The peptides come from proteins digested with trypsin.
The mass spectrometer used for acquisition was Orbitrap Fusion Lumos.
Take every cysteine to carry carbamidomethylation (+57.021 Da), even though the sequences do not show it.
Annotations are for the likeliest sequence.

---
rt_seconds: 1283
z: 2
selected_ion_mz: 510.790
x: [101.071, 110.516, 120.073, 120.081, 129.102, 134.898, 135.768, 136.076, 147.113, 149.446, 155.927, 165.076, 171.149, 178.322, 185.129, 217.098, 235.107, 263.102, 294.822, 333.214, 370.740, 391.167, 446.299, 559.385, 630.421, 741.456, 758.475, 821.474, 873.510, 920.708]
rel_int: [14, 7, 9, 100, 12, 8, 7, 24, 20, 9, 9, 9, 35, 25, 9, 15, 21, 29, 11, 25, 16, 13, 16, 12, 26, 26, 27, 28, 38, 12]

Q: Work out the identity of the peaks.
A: {"147.11": "y1", "333.21": "y3", "446.30": "y4", "559.39": "y5", "630.42": "y6", "758.48": "y7", "873.51": "y8", "263.10": "b2", "391.17": "b3", "129.10": "y1-H2O", "741.46": "y7-NH3", "370.74": "y7-H2O 2+", "235.11": "a2", "185.13": "internal-AL", "101.07": "imm Q", "120.08": "imm F"}

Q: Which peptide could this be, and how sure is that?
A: FDQALLSVK
Confidence: near certain, 99%
Close rivals: none

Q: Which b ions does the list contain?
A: b2 and b3.

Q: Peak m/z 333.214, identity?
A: You are looking at y3 at m/z 333.214, which corresponds to the last 3 residues (SVK), charge 1+.

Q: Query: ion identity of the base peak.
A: Peak m/z 120.081 -> imm F: the immonium ion of phenylalanine.

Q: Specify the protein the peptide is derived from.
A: Nuclear pore complex protein Nup153 (ranbp2.L, A0A8J1MB46), residues 259 to 267 (other genes whose proteins hold it: 2).